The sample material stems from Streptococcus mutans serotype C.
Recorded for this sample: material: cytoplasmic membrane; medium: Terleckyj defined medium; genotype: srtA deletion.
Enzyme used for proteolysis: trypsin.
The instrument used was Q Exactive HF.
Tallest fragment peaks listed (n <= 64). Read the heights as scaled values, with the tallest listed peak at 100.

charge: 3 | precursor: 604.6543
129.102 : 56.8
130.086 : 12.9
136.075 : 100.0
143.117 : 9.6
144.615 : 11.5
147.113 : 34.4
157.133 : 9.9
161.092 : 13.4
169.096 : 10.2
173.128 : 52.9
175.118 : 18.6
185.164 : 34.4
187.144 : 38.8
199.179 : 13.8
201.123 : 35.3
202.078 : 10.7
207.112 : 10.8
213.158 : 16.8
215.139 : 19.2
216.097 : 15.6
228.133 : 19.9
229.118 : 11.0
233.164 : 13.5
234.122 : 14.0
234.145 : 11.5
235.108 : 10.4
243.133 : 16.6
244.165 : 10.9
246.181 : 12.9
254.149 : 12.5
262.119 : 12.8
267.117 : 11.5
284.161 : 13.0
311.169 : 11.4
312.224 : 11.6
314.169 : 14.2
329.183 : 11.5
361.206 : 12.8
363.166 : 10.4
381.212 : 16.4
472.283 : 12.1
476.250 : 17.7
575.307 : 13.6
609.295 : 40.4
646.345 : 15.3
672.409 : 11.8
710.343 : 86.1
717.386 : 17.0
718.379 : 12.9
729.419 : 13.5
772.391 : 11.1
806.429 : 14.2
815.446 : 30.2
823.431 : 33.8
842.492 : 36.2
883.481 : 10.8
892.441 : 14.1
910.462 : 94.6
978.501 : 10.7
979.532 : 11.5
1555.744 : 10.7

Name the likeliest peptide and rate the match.
LTNFLEAISLTNNFSK (0.99)

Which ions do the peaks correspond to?
y8 910.462 | y6 710.343 | y1-H2O 129.102 | y5 609.295 | a2 187.144 | y1 147.113 | y7 823.431 | b2 215.139 | b4 476.250 | y3 381.212 | internal LEA 314.169 | b6 718.379 | y1-NH3 130.086 | b3 329.183 | y2 234.145 | b3-H2O 311.169 | b7-NH3 772.391 | internal TNF 363.166